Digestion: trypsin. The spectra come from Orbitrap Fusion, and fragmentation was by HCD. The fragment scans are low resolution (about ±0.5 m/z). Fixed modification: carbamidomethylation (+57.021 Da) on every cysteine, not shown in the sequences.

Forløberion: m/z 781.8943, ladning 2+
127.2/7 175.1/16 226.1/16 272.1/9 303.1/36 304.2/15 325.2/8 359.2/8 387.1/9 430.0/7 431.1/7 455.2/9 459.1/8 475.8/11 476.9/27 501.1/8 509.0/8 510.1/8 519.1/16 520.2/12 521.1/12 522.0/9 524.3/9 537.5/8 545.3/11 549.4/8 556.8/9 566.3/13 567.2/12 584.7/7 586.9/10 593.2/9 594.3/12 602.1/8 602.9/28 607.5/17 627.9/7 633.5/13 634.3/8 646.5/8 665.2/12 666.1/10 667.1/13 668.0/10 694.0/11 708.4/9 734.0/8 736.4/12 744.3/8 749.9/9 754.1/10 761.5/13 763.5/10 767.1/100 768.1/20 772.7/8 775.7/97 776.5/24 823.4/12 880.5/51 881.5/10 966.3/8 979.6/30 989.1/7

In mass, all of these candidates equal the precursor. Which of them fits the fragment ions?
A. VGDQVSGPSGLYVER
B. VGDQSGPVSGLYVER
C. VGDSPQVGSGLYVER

C, peptide VGDSPQVGSGLYVER. The counts of b and y ions that match are 7 for A, 8 for B and 12 for C.

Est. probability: 0.99
What each peak is: 175.1 y1 | 304.2 y2 | 736.4 y6 | 823.4 y7 | 880.5 y8 | 979.6 y9 | 602.9 y11++ | 646.5 y12++ | 272.1 b3 | 359.2 b4 | 549.4 y4-NH3 | 566.3 y4 or b6-H2O | 881.5 y8 M+1